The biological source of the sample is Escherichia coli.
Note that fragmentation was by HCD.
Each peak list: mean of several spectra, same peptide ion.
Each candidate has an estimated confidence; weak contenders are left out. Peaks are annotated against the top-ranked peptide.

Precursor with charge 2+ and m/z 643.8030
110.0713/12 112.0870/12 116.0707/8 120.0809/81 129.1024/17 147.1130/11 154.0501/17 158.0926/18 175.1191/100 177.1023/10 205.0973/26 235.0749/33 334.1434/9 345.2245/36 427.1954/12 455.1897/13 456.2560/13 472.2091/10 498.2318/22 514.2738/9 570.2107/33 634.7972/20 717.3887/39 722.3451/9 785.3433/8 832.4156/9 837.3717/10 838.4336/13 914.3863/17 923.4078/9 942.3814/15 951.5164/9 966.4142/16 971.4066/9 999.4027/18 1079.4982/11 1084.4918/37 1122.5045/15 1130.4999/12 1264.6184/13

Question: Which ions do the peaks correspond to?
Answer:
175.1191: y_1
120.0809: immonium F
717.3887: y_7
345.2245: y_3
205.0973: b_2
634.7972: parent-H2O^2
158.0926: y_1-NH3
999.4027: b_10
914.3863: a_9
966.4142: y_9-NH3
942.3814: b_9
1122.5045: y_11-NH3
455.1897: b_4
456.2560: y_4-H2O
427.1954: a_4
112.0870: immonium R-NH3
177.1023: a_2
971.4066: a_10
832.4156: y_8

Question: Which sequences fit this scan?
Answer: FGVEDGSVEGLR with a sodium ion in place of a proton (+21.982 Da); the site is not settled [0.99]

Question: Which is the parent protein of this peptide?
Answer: Trigger factor (tig, P0A850), residues 256 to 267.

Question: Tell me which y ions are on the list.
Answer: y1, y3, y7 and y8.